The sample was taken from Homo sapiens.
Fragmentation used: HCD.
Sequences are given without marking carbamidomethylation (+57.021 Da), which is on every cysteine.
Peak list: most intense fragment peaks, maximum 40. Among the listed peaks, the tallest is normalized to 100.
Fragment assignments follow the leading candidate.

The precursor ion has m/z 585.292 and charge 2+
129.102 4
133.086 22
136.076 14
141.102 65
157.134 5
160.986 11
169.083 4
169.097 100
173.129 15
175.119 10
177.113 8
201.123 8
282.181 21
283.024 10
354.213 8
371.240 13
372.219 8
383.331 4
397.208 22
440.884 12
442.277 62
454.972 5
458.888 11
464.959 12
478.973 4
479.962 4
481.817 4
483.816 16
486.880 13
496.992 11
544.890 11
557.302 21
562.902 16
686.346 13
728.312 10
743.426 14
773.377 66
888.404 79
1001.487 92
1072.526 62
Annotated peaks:
175.12,y1+ +R
371.24,y3+ +PV
442.28,y4+ +A
557.30,y5+ +D
686.35,y6+ +E
773.38,y7+ +S
888.40,y8+ +D
1001.49,y9+ +L
1072.53,y10+ +A
169.10,b2+ +PA
282.18,b3+ +L
397.21,b4+ +D
728.31,b7+ +SED
354.21,y3-NH3+
141.10,a2+
Suggested sequence: PALDSEDAPVR
Match confidence: 99%
Modified residues: none
Formula: C49H80N14O19
Calculated mass: 1168.5724 Da
Protein match: Tigger transposable element-derived protein 5 (TIGD5, Q53EQ6)
Organism: Homo sapiens
Precursor neutral mass: 1168.569 Da